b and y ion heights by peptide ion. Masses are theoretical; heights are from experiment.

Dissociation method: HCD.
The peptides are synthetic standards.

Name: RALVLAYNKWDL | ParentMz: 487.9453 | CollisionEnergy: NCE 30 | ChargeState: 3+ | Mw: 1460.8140
    132.102:14% <y1>
    247.129:6% <y2>
    277.195:2% <b5++>
    312.713:1% <b6++>
    341.230:18% <b3>
    419.708:6% <y6++>
    433.208:2% <y3>
    440.298:100% <b4>
    553.382:73% <b5>
    561.303:12% <y4>
    608.353:4% <b10++>
    624.419:53% <b6>
    665.867:15% <b11++>
    675.346:23% <y5>
    787.482:6% <b7>
    838.409:17% <y6>
    901.525:4% <b8>
    909.446:11% <y7>
    1029.620:2% <b9>
$$$$

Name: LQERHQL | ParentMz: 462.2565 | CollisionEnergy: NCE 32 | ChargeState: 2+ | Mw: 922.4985
    132.102:5% <y1>
    242.150:56% <b2>
    260.160:9% <y2>
    332.680:21% <b5++>
    396.709:52% <b6++>
    405.714:71% <y6++>
    527.294:30% <b4>
    553.320:23% <y4>
    664.353:70% <b5>
    682.363:100% <y5>
    792.411:11% <b6>
    810.422:72% <y6>
$$$$

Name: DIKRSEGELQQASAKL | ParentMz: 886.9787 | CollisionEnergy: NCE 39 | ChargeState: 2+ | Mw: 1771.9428
    229.118:7% <b2>
    260.197:100% <y2>
    331.234:25% <y3>
    418.266:17% <y4>
    458.230:23% <b8++>
    489.303:13% <y5>
    513.314:17% <b4>
    514.772:19% <b9++>
    578.801:28% <b10++>
    587.309:21% <y11++>
    600.346:15% <b5>
    642.831:20% <b11++>
    678.349:8% <b12++>
    729.389:35% <b6>
    786.410:16% <b7>
    821.431:4% <b15++>
    915.453:97% <b8>
    1028.537:48% <b9>
    1156.596:56% <b10>
    1173.611:11% <y11>
    1284.654:16% <b11>
    1355.691:5% <b12>
    1442.723:6% <b13>
$$$$